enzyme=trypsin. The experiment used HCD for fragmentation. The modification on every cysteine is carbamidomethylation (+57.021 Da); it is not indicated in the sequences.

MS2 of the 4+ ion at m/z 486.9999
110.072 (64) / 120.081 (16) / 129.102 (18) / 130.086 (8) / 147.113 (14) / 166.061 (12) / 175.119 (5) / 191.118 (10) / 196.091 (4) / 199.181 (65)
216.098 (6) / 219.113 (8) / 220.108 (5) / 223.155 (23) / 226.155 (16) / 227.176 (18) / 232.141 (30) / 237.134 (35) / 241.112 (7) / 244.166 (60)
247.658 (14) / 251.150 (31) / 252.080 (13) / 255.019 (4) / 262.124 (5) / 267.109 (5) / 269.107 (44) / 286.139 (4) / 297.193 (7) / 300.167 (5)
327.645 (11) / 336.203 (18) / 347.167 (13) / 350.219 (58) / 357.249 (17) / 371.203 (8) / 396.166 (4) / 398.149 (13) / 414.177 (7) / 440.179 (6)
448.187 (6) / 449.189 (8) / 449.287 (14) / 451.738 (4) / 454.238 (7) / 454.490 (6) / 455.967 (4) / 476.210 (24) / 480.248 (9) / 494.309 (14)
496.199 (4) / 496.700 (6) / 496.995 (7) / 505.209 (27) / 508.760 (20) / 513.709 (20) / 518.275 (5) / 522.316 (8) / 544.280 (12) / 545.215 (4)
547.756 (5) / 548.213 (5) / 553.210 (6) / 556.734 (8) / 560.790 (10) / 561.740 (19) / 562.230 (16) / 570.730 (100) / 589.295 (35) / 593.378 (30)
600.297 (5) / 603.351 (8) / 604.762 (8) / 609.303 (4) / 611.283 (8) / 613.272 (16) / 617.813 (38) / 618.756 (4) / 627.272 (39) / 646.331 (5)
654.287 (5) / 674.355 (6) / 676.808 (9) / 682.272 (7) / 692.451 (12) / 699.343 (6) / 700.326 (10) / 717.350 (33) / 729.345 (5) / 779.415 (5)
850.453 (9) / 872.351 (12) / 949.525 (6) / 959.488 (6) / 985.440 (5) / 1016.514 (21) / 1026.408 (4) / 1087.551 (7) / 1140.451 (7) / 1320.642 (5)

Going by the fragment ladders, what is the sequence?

Precursor m/z 486.9999, charge 4+, neutral mass 1943.970 Da.

y series, read from the C-terminus, starting from water plus a proton (19.018):
y1 147.113: +128.095 = K
y2 244.166: +97.053 = P
y3 357.249: +113.083 = L/I
y4 494.309: +137.060 = H
y5 593.378: +99.069 = V
y6 692.451: +99.073 = V
The gap from the last y ion to the whole peptide (MH+) is 1252.53, which corresponds to residues not identified by this step

Series: b; read from: N-terminus; start: a proton (1.007):
b2 269.107: +268.100 = a gap that fits H + M (order open)
b3 398.149: +129.042 = E
b4 545.215: +147.066 = F
b5 682.272: +137.057 = H
b? 1026.408: +344.136 = residues not identified by this step
b? 1140.451: +114.043 = N

Given the precursor mass, the b ion at 1140.451 and the y ion at 692.451 break bonds that are 113.08 apart: L/I

So far the sequence reads <268.100>EFH<344.136>NLVVHLPK, with masses in place of the unread parts. L is written for L/I.

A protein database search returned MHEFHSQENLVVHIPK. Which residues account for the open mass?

Gap 268.100 -> MH (268.099)
Gap 344.136 -> SQE (344.133)
Total: 1943.968 Da calculated, 1943.970 Da from the precursor.

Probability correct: 0.99
Labelled peaks:
y1	147.11
y2	244.17
y3	357.25
y4	494.31
y4++	247.66
y5	593.38
y5++	297.19
y6	692.45
y15++++	454.24
b2	269.11
b3	398.15
b4	545.22
b5	682.27
b7++	449.19
b8	1026.41
b8++	513.71
b9	1140.45
b9++	570.73
b10++	627.27
b11++	676.81
b15+++	600.30
y1-H2O	129.10
y1-NH3	130.09
y2-H2O	226.16
b7-H2O++	440.18
b10-NH3++	618.76
a2	241.11
int. VVH	336.20
int. VHI	350.22
int. HEF-H2O	396.17
int. HEF	414.18
int. LVVH	449.29
immonium H	110.07
immonium F	120.08
y15++++ 13C	454.49